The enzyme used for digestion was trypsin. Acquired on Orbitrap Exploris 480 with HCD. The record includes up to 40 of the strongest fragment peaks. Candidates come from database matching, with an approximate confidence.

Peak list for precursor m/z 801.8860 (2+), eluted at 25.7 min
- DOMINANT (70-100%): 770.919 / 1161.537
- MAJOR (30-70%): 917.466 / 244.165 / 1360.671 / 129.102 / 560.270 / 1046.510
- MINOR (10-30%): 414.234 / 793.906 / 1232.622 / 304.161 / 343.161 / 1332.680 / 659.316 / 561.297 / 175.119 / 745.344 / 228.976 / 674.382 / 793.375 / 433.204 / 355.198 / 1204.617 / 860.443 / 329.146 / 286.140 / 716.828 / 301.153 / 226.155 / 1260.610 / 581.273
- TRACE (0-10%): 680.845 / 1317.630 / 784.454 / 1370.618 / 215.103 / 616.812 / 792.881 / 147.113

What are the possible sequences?
LGDGVDEGGEIKEER
ID confidence: 0.99

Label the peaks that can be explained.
{"1161.537": "y10", "917.466": "y8", "1046.510": "y9", "304.161": "y2", "343.161": "b4", "659.316": "y12^2", "561.297": "y4", "175.119": "y1", "745.344": "y14^2", "674.382": "y5", "793.375": "precursor-NH3^2", "433.204": "y3", "860.443": "y7", "329.146": "int GDGV", "286.140": "b3", "716.828": "y13^2", "1260.610": "y11", "581.273": "y10^2", "1317.630": "y12", "215.103": "int VD", "792.881": "precursor-H2O^2"}

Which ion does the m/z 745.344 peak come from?
It is y14^2 at m/z 745.344: the last 14 residues (GDGVDEGGEIKEER), charge 2+.